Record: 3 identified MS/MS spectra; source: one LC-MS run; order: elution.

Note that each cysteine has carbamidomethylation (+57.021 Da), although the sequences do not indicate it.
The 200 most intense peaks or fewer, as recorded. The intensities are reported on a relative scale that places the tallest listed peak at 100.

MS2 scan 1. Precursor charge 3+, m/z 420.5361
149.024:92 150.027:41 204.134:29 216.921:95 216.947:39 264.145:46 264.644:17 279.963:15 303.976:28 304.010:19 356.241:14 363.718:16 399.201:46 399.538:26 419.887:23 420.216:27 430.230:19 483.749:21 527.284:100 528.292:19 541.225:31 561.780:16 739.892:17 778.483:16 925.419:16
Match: M[Oxidation]GAEEAKPPEGK - probable
Cleavages seen: 3 of 11 | Observed mass: 1258.586 Da
Ion assignments: 204.134 (y2); 264.145 (y5^2); 264.644 (y5^2+i); 399.201 (precursor-64^3); 399.538 (precursor-64^3+i); 430.230 (y4); 483.749 (y9-18^2); 527.284 (y5); 528.292 (y5+i); 541.225 (b6-64)

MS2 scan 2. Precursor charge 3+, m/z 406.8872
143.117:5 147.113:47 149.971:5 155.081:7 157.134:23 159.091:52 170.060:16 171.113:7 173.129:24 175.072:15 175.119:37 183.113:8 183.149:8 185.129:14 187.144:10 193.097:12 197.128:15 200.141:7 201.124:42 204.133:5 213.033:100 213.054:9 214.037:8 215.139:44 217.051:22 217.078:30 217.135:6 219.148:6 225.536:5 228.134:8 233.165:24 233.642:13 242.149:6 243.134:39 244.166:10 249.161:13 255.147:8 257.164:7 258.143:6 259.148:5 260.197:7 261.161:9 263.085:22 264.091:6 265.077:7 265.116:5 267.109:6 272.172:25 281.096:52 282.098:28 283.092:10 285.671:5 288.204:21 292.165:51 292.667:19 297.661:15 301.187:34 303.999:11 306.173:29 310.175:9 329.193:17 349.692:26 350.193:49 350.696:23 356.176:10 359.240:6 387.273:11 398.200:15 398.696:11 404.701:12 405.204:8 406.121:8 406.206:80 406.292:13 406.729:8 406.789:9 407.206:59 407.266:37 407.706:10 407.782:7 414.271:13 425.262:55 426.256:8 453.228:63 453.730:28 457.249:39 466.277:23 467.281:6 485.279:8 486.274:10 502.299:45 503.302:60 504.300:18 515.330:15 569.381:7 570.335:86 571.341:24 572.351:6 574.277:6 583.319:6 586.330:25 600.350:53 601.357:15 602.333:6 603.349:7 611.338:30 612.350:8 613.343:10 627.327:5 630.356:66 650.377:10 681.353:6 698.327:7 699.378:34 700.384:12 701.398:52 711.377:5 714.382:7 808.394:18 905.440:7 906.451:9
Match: LSLPPHEGPGSK - probable
Cleavages seen: 6 of 11 | Observed mass: 1217.640 Da
Ion assignments: 147.113 (y1); 173.129 (a2); 183.113 (b2-18); 201.124 (b2); 356.176 (y7^2); 404.701 (y8^2); 405.204 (y8^2+i); 453.228 (y9^2); 453.730 (y9^2+i); 574.277 (y6); 808.394 (y8); 905.440 (y9)

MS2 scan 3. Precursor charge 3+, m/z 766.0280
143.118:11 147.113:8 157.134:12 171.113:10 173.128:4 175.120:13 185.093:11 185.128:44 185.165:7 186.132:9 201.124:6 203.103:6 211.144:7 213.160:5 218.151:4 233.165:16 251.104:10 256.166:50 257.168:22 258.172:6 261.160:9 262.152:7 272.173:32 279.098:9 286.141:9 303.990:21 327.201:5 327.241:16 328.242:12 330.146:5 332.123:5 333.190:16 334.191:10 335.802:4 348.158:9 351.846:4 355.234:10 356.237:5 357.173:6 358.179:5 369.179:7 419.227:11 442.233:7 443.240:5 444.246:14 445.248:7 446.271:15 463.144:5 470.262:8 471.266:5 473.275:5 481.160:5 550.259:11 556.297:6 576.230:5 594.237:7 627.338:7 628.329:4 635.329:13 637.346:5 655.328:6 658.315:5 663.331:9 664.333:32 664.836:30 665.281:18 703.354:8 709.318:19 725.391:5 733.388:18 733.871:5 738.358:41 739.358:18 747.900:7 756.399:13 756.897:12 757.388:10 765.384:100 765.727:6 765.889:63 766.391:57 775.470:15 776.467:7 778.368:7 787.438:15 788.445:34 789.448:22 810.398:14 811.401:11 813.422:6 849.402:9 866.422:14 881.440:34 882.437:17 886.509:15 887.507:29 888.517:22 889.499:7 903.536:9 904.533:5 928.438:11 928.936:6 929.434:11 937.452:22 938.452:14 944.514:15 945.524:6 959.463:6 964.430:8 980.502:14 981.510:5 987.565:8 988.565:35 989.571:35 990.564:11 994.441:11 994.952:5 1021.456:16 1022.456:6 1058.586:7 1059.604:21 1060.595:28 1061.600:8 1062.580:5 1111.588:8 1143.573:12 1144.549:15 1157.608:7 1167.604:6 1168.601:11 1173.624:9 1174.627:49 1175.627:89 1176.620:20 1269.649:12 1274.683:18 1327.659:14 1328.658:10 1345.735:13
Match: RLLEDGEDFSLGDALDSSNSR - probable
Cleavages seen: 11 of 20 | Observed mass: 2295.062 Da
Ion assignments: 175.120 (y1); 262.152 (y2); 550.259 (y5); 627.338 (b5); 658.315 (b12-17^2); 665.281 (y6); 778.368 (y7); 813.422 (b7); 849.402 (y8); 928.438 (b8); 929.434 (b8+i); 964.430 (y9); 1021.456 (y10); 1022.456 (y10+i); 1144.549 (b10-18)
Another precursor seems to contribute: LAAVDATVNQVLASR/2 at m/z 764.43, with 185.128 (b2); 256.166 (b3); 333.190 (y3); 355.234 (b4); 446.271 (y4); 470.262 (b5); 787.438 (y7); 886.509 (y8); 987.565 (y9); 1173.624 (y11)

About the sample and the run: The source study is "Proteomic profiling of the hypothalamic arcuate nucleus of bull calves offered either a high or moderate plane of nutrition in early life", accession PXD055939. The specimen is from Bos taurus. The sample: material: hypothalamic arcuate nucleus. Digestion: trypsin. Instrument and fragmentation method: Q Exactive HF, HCD.